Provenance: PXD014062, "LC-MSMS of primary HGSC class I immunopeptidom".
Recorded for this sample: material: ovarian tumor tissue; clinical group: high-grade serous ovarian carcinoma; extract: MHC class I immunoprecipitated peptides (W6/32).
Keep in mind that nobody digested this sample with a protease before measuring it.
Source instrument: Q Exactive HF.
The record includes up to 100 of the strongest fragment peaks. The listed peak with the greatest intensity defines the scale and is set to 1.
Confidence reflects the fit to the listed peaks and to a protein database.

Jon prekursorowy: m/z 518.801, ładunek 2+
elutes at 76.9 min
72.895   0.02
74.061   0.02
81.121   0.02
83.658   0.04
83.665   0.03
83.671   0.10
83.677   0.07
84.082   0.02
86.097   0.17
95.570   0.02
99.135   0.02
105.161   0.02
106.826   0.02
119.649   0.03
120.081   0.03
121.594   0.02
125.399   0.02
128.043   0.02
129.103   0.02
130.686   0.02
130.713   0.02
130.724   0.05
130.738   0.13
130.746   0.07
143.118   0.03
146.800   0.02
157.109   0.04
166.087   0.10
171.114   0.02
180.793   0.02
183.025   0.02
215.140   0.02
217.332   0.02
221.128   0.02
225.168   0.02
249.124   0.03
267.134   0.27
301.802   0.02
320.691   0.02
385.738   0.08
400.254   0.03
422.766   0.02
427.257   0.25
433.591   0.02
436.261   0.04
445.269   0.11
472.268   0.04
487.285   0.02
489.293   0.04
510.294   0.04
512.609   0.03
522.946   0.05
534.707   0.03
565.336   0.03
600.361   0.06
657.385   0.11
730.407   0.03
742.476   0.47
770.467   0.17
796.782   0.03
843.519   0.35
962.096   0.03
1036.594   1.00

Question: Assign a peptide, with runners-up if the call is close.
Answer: RPAFKGLTF (0.99)

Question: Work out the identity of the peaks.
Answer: y1 166.087, y2 267.134, y5 565.336, b4 472.268, b5 600.361, b6 657.385, b7 770.467, b7(2+) 385.738, b8(2+) 436.261, y2-H2O 249.124, b8-H2O(2+) 427.257, a7 742.476, precursor-NH3(2+) 510.294, precursor 1036.594, internal KGLT 400.254, imm(T) 74.061, imm(K-NH3) 84.082, imm(L/I) 86.097, imm(F) 120.081